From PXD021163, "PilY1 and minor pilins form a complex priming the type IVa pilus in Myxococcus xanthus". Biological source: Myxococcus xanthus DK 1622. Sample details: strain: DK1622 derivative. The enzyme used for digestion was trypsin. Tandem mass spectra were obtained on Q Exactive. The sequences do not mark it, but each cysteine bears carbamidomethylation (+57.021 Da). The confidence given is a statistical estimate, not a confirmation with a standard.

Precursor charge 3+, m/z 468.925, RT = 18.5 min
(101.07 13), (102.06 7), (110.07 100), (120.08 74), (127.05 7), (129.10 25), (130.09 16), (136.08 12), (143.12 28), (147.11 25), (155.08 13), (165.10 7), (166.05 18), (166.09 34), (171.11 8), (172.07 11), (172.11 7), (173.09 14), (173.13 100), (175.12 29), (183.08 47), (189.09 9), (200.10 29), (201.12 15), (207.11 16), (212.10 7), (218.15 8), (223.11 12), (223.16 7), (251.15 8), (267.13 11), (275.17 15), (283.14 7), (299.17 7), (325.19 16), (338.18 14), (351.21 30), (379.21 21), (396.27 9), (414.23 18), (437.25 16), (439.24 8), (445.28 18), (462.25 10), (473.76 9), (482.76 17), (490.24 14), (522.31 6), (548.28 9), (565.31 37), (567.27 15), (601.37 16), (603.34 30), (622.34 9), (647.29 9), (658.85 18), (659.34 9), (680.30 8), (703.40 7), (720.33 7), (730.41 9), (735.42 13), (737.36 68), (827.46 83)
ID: AQGALHPEGVGLGAK
Confidence: firm
PTMs: none
Elemental formula: C61H101N19O19
Calculated mass: 1403.7521 Da
Matched intensity: 44%
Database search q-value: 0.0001
Source protein: Branched chain amino acid ABC transporter, ATP-binding protein (livG, Q1CXU4)
Protein positions: 118-132
Observed mass: 1403.753 Da
Order taken from the database: A1-Q2, G3-L5, G9-V10, G11-L12
Peak annotations:
110.07 → imm H
827.46 → y9
183.08 → b2-NH3
603.34 → y13²⁺
200.10 → b2
129.10 → y1-H2O
147.11 → y1
379.21 → int. GALH
414.23 → y9²⁺
445.28 → y5
658.85 → y14-NH3²⁺
482.76 → y10²⁺
130.09 → y1-NH3
601.37 → y7
201.12 → y2-NH3
275.17 → y3
338.18 → b7²⁺
101.07 → imm Q
730.41 → y8
473.76 → y10-H2O²⁺
218.15 → y2
299.17 → int. GLGA
102.06 → imm E
172.11 → a2